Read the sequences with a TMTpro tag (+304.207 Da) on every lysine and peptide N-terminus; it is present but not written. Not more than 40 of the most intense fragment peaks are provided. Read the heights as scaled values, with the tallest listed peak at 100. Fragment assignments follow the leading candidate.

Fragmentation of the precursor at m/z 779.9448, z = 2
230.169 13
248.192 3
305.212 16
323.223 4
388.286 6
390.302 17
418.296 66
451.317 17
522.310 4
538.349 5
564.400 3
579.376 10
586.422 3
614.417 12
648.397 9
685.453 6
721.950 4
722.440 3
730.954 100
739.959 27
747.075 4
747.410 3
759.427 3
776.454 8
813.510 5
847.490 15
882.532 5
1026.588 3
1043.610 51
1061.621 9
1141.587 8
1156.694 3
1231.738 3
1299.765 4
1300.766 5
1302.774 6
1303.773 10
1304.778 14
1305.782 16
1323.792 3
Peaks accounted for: y1 +K 451.317, y2 +Q 579.376, y7 1141.587, b1 +L 418.296, b3 +PV 614.417, b4 +A 685.453, b5 +Q 813.510, y3-H3PO4 648.397, y4-H3PO4 776.454, y5-H3PO4 847.490, y7-H3PO4 1043.610, y7-H3PO4²⁺ 522.310, b6-H3PO4 882.532, a1 390.302, a3 586.422, precursor-H3PO4²⁺ 730.954, cleaved tag 305.212
Top candidate: LPVAQS[Phospho]QK
Estimated confidence: confident, 99%
PTMs: phosphorylation on S6; Theoretical neutral mass: 1557.8777 Da; Mass error: -1.7 ppm; Explained intensity: 70%; Cleavages seen: 6 of 7

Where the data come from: Experimental condition: fraction: 5. Protein cleavage by trypsin. Tandem mass spectra were obtained by HCD.